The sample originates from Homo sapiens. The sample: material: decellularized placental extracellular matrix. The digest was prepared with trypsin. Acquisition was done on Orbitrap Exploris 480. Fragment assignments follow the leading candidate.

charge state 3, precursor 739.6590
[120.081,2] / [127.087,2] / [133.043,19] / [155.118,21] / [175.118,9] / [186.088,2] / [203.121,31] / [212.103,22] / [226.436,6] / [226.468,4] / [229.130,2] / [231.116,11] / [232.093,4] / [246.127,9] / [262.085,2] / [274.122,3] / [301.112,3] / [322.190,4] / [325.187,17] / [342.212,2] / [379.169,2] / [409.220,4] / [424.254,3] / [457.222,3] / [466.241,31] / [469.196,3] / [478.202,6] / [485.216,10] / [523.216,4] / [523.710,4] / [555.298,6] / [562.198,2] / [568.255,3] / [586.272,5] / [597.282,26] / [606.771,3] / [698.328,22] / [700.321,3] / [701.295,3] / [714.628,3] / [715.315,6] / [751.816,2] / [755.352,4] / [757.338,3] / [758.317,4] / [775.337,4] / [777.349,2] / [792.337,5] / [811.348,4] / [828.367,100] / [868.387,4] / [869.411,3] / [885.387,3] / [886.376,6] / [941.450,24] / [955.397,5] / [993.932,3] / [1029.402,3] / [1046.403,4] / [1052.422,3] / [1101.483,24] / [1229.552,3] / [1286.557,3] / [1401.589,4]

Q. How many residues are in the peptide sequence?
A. The peptide is 19 residues long.

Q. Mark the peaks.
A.
175.118	y1
322.190	y2
409.220	y3
466.241	y4
828.367	y7
941.450	y8
1101.483	y9
1229.552	y10
1286.557	y11
1401.589	y12
701.295	y12²⁺
751.816	y13²⁺
993.932	y17²⁺
231.116	b2
555.298	b5
715.315	b6
811.348	y7-NH3
606.771	y10-NH3²⁺
203.121	a2
186.088	internal GQ
212.103	internal PN
246.127	internal LC[Carbamidomethyl]-CO
262.085	internal C[Carbamidomethyl]T
274.122	internal LC[Carbamidomethyl]
301.112	internal N[Deamidated]GQ
325.187	internal PNL
485.216	internal PNLC[Carbamidomethyl]
120.081	Imm-F
133.043	Imm-C(cam)

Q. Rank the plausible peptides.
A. VMPNLC[Carbamidomethyl]TN[Deamidated]GQC[Carbamidomethyl]INTM[Oxidation]GSFR - 0.98

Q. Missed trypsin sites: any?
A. Zero missed sites.

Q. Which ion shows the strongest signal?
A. For m/z 828.367, the assignment is y7: the last 7 residues (NTMGSFR), charge 1+.

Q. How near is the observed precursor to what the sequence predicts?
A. Taking 739.6567 as the calculated m/z, the error equals +3.1 ppm.

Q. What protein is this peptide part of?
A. Fibrillin-2 (FBN2, P35556), residues 2455 to 2473.